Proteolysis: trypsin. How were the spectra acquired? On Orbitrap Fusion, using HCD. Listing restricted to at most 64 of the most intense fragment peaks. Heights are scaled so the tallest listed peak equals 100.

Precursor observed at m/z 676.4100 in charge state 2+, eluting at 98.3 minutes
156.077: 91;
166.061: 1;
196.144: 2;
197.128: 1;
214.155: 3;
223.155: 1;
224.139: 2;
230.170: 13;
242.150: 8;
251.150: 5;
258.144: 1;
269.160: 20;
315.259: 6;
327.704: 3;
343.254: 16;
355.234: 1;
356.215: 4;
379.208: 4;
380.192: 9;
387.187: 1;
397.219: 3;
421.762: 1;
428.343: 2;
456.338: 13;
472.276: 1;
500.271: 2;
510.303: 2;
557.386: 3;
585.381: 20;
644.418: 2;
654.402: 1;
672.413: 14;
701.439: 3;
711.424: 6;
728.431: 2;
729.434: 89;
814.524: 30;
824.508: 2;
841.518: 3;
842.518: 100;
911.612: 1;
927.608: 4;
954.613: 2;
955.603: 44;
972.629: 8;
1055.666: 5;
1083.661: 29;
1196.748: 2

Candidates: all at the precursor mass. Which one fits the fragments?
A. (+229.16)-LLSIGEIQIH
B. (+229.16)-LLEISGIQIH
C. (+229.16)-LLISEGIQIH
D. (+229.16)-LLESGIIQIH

D; (+229.16)-LLESGIIQIH. Matched b and y ions stand at 10 for A, 11 for B, 10 for C and 13 for D.

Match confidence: very high, 99%
Peak assignments: [(156.077, "y1"), (269.160, "y2"), (397.219, "y3"), (510.303, "y4"), (343.254, "b1"), (456.338, "b2"), (585.381, "b3"), (672.413, "b4"), (729.434, "b5"), (842.518, "b6"), (955.603, "b7"), (1083.661, "b8"), (1196.748, "b9"), (251.150, "y2-H2O"), (379.208, "y3-H2O"), (380.192, "y3-NH3"), (654.402, "b4-H2O"), (711.424, "b5-H2O"), (824.508, "b6-H2O"), (315.259, "a1"), (428.343, "a2"), (557.386, "a3"), (644.418, "a4"), (701.439, "a5"), (814.524, "a6"), (927.608, "a7"), (1055.666, "a8"), (214.155, "internal IQ-CO"), (242.150, "internal IQ"), (258.144, "internal SGI"), (355.234, "internal IIQ"), (387.187, "internal LESG"), (230.170, "tag ion")]